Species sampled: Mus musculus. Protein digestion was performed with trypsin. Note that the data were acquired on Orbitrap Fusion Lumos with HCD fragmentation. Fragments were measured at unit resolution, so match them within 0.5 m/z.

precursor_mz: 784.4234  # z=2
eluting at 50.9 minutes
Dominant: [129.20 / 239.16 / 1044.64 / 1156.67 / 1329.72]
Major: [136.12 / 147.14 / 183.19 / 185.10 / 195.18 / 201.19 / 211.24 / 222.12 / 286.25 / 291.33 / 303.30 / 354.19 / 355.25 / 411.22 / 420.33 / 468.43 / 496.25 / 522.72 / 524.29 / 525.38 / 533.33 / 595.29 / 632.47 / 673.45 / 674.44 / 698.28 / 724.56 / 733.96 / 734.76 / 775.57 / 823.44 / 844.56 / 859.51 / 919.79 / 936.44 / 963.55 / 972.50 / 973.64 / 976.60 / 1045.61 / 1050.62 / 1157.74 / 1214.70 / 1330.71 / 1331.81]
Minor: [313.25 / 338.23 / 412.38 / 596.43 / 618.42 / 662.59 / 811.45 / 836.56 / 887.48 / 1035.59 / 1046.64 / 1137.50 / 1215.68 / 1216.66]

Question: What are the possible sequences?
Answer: THDGLAEVLVLEGSK [0.99]

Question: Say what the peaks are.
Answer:
b(2): 239.16
y(13): 1329.72
y(10): 1044.64
y(1)-H2O: 129.20
b(3): 354.19
y(5): 533.33
y(1): 147.14
y(12): 1214.70
y(3): 291.33
b(4): 411.22
y(14) 2+: 733.96
y(9): 973.64
a(2): 211.24
b(9): 936.44
y(6): 632.47
b(5): 524.29
prec-H2O 2+: 775.57
a(5): 496.25
y(10) 13C: 1045.61
y(4): 420.33
b(6): 595.29
b(8): 823.44
y(11): 1157.74
y(8): 844.56
y(13) 13C: 1330.71
y(12) 13C: 1215.68
b(10): 1035.59

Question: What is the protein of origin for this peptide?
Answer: APC membrane recruitment protein 2 (Amer2, Q8CCJ4), residues 100 to 114.

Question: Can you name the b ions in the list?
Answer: b2, b3, b4, b5, b6, b8, b9 and b10.

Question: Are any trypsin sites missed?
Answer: None present.

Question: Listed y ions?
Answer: y1, y3, y4, y5, y6, y8, y9, y10, y11, y12, y13 and y14.